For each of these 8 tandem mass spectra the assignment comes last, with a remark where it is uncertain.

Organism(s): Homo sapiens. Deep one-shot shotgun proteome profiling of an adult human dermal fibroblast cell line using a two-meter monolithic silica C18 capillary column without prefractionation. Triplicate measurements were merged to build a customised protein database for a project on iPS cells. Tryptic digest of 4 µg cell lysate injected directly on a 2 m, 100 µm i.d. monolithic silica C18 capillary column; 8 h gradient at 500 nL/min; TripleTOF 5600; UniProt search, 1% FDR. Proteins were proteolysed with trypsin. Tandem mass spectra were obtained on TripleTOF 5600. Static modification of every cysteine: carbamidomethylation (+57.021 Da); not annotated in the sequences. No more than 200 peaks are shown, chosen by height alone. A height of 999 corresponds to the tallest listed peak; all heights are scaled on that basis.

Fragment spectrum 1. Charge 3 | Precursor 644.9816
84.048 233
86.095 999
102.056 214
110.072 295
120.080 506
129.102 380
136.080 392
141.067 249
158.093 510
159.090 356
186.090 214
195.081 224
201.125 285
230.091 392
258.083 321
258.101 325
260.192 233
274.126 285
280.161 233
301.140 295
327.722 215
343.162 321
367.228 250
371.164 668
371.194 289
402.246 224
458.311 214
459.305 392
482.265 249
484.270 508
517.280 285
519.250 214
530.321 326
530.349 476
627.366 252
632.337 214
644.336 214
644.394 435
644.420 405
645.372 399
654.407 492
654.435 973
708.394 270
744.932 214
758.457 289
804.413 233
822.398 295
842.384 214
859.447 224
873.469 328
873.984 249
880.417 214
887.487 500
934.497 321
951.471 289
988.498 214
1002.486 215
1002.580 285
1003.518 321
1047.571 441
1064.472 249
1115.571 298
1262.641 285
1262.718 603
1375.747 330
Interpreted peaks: nothing assigned
Best hit: unknown

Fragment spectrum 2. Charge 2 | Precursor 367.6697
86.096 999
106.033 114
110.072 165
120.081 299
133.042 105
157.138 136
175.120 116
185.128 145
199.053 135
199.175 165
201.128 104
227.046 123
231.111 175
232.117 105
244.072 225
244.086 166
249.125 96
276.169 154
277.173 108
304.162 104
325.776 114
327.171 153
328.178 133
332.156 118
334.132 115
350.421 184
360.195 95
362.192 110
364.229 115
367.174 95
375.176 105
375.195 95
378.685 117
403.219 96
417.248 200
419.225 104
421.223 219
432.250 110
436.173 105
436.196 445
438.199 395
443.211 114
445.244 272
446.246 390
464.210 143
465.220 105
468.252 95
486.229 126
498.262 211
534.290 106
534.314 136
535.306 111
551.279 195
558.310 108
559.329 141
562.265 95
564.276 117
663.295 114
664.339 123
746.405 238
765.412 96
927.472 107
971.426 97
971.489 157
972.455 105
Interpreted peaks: nothing assigned
Best hit: unknown

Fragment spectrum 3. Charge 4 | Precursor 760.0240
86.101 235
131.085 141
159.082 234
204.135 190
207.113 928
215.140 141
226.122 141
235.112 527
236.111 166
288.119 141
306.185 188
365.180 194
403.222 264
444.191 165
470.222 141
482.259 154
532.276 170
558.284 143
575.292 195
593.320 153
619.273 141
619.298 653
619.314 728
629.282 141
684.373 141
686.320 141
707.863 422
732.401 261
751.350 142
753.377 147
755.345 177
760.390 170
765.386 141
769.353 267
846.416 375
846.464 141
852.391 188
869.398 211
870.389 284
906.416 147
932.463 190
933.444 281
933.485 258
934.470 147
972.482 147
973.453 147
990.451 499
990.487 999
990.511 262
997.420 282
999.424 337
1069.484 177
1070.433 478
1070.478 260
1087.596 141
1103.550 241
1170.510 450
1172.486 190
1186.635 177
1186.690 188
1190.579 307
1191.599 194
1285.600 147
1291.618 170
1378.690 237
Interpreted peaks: nothing assigned
Best hit: unidentified

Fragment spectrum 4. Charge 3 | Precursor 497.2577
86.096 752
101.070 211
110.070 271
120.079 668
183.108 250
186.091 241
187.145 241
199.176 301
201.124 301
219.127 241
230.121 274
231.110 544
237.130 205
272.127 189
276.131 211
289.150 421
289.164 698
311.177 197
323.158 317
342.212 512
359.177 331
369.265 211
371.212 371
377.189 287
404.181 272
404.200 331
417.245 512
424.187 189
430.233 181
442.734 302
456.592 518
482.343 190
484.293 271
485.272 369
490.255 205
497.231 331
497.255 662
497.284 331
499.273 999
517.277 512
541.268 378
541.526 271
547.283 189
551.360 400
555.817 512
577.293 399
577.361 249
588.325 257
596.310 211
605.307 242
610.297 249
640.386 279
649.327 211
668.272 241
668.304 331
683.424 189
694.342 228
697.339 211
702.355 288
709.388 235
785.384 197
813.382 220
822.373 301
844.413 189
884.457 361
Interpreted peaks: nothing assigned
Best hit: unassigned

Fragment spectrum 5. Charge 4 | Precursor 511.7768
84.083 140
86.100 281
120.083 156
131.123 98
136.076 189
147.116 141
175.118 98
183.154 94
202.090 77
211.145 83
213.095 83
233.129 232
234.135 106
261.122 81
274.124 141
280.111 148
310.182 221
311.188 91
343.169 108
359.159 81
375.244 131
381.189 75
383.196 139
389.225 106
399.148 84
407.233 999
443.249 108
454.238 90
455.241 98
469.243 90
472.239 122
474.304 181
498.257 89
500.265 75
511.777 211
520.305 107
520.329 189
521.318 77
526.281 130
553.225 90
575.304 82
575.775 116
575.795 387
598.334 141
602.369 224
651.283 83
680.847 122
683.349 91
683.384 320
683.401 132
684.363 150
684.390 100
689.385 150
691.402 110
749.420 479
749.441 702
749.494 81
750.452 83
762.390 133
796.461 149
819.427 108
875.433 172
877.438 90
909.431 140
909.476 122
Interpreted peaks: nothing assigned
Best hit: no peptide assigned

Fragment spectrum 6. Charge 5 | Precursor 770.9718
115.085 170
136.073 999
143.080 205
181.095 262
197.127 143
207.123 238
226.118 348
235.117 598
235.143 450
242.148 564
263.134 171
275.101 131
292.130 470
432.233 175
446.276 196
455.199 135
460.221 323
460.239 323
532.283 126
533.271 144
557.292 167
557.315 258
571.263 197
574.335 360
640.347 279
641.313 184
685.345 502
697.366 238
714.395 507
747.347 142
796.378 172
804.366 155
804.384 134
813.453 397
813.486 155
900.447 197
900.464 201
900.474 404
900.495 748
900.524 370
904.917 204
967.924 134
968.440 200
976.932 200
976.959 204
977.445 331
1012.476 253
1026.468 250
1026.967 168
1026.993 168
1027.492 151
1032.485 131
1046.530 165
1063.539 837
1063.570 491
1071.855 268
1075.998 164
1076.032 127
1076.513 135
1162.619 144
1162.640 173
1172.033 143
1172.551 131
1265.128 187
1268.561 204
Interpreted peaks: nothing assigned
Best hit: unknown

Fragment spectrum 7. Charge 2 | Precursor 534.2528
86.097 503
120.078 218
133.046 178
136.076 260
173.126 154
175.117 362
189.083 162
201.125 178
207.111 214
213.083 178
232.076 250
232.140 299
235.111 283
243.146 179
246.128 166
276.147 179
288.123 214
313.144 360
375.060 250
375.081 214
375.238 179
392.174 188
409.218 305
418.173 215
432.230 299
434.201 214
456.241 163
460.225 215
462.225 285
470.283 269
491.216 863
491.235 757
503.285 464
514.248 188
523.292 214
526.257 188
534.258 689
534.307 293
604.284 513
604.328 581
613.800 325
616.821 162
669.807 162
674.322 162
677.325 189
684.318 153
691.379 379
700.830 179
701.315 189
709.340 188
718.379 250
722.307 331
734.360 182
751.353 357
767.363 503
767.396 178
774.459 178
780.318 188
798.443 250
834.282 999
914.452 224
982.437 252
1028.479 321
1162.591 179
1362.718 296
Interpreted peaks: nothing assigned
Best hit: no confident match

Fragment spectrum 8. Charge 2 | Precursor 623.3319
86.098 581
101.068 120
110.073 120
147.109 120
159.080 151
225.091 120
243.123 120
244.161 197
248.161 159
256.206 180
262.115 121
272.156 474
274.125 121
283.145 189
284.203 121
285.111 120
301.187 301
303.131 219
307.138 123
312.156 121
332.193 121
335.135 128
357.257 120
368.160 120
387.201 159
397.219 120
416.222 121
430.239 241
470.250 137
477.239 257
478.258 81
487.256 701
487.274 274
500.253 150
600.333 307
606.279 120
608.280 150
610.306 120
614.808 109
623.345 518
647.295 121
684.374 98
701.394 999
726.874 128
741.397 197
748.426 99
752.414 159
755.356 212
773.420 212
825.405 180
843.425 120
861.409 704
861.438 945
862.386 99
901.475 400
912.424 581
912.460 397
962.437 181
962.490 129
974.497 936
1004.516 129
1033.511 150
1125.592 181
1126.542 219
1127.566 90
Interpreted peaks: nothing assigned
Best hit: no reliable match